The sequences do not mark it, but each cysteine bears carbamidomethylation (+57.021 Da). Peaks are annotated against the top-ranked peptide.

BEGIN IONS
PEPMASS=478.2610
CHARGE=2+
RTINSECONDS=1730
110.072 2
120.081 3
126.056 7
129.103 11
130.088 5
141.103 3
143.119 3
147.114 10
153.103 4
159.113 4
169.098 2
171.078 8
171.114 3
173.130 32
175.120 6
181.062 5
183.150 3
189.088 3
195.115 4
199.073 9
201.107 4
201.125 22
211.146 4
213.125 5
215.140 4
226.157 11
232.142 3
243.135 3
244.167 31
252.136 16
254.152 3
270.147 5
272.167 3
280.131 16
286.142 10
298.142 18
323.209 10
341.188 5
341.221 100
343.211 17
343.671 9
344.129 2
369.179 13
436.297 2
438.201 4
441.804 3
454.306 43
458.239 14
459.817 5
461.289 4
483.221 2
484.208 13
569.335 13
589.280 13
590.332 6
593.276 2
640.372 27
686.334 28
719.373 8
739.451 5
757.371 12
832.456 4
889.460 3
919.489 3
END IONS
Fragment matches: 147.114 -> y1 +K, 244.167 -> y2 +P, 341.221 -> y3 +P, 454.306 -> y4 +L, 569.335 -> y5 +D, 640.372 -> y6 +A, 129.103 -> y1-H2O, 130.088 -> y1-NH3, 226.157 -> y2-H2O, 323.209 -> y3-H2O, 436.297 -> y4-H2O, 199.073 -> b2-H2O, 298.142 -> b3-H2O, 369.179 -> b4-H2O, 484.208 -> b5-H2O, 189.088 -> a2, 143.119 -> int VA-CO, 171.114 -> int VA, 183.150 -> int LP-CO, 195.115 -> int PP, 211.146 -> int LP, 286.142 -> int VAD
Call: Q[+0.9840]SVADLPPK
Reliability: 99%
Other possibilities: -
Modified residues: deamidation on Q1
Elemental formula: C42H70N10O15
Calculated mass: 954.5022 Da
Protein: G protein-activated inward rectifier potassium channel 1 (KCNJ3, P48549)
Protein positions: 465-473
Organism: Homo sapiens
Neutral mass: 954.507 Da
Order not fixed by the main ion series: Q1-V3

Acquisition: organism=Homo sapiens. Fragmentation by HCD.